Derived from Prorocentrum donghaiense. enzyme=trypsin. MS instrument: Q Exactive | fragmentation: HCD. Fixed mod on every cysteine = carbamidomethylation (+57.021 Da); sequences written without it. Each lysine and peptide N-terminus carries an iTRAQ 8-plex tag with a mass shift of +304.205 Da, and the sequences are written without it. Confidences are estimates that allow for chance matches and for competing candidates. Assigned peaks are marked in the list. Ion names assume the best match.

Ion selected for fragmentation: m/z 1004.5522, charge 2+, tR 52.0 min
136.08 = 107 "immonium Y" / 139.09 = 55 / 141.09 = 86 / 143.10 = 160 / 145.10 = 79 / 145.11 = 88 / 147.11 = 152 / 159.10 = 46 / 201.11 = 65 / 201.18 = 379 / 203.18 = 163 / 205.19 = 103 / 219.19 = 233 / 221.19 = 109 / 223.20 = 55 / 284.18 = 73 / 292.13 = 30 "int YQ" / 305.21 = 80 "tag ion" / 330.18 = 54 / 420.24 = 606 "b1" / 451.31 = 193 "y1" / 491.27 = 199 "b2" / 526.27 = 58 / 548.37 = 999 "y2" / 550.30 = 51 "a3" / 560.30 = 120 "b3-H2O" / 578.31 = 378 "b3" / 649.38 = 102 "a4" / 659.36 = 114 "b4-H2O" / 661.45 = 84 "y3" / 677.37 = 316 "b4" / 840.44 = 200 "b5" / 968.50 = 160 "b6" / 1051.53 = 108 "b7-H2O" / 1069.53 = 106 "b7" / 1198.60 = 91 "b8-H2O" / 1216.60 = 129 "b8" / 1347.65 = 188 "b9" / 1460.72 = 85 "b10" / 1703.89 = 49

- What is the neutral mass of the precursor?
  2007.090 Da; that is (m/z − 1.00728) times 2.

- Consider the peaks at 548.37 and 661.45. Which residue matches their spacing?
  The difference is 113.08, which corresponds to leucine or isoleucine (L/I), residue mass 113.08.

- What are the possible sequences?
  DASVYQTFMLPK
Certainty: 99%

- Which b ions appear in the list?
  b1, b2, b3, b4, b5, b6, b7, b8, b9 and b10.

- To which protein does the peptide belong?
  40S ribosomal protein S26 (PCOR1329_LOCUS36580, A0ABN9T8P1, Prorocentrum cordatum), residues 548 to 559; number of other genes with the same peptide: 3.

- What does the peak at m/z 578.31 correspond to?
  The signal at m/z 578.31 corresponds to b3, namely the first 3 residues (DAS), charge 1+.